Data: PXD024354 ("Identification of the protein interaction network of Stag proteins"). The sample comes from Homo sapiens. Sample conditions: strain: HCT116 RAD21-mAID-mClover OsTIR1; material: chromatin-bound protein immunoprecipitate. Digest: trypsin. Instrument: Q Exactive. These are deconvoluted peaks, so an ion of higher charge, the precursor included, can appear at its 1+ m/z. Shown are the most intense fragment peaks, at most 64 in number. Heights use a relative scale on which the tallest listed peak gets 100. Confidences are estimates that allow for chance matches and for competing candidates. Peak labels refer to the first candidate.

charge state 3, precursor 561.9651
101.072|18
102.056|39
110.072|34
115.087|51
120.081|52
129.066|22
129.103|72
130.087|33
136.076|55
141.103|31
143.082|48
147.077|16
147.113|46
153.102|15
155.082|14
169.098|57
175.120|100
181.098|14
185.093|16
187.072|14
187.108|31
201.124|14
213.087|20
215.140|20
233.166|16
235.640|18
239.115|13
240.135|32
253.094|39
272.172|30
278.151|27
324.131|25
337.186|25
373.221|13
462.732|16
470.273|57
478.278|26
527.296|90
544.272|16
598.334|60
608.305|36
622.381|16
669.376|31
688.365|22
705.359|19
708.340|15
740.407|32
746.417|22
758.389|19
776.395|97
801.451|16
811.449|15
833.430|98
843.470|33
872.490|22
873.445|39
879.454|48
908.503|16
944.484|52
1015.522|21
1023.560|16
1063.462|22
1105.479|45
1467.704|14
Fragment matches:
y1: 175.120
y3: 373.221
y4: 470.273
y4++: 235.640
y5: 527.296
y6: 598.334
y7: 669.376
y8: 740.407
y9: 811.449
y10: 908.503
b2: 185.093
b7: 608.305
b8: 705.359
b9: 776.395
b10: 873.445
b11: 944.484
b12: 1015.522
b9-H2O: 758.389
int. APA: 240.135
int. PAPA: 337.186
Peptide: SPSPAPAPAPAAAAGPPTR, secure, 99%
Chemical formula: C74H118N22O23; Calculated mass: 1682.8740 Da; Mass error: -0.3 ppm; Explained intensity: 38%; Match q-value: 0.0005; Protein: Splicing factor, arginine/serine-rich 19 (SCAF1, Q9H7N4); Protein positions: 498-516; Taxon: Homo sapiens; Stretches of unproven order: S1-P2, S3-A7, P17-T18